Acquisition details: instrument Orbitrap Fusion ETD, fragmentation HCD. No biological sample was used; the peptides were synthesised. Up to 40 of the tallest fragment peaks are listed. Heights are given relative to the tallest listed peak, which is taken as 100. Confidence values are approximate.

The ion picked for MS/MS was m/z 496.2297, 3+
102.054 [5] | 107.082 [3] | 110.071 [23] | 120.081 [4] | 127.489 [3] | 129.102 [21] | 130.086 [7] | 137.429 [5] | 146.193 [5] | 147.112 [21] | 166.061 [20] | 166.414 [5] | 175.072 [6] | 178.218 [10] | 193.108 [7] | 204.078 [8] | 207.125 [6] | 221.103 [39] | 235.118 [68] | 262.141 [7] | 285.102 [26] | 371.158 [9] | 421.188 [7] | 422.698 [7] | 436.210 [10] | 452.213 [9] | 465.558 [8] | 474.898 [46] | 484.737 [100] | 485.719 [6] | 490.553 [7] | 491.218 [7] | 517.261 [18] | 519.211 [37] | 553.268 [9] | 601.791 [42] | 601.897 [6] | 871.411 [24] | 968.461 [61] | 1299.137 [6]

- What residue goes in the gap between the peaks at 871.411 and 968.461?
  A difference of 97.050 is observed; it matches proline (P), residue mass 97.053.

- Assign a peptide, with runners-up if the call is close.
  M[Oxidation]HPHPPQEPSADK - 99%

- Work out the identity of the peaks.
  102.054 immonium E | 110.071 immonium H | 129.102 y1-H2O | 130.086 y1-NH3 | 147.112 y1 | 207.125 HP-CO internal | 221.103 b2-CH4SO | 235.118 HP internal | 262.141 y2 | 285.102 b2 | 371.158 PSAD internal | 421.188 b7++ | 436.210 y8++ | 452.213 PPQE internal | 474.898 prec-CH4SO+++ | 484.737 y9++ | 485.719 b8++ | 490.553 prec-NH3+++ | 491.218 a4 | 517.261 y5 | 519.211 b4 | 553.268 y10++ | 601.791 y11++ | 871.411 y8 | 968.461 y9

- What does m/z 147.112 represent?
  The ion y1 gives the peak at m/z 147.112; it corresponds to the last residue (K), charge 1+.

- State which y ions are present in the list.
  y1, y2, y5, y8, y9, y10 and y11.

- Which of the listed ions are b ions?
  b2, b4, b7 and b8.

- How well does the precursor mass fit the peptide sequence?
  That is an error of +0.1 ppm, since the calculated m/z is 496.2296.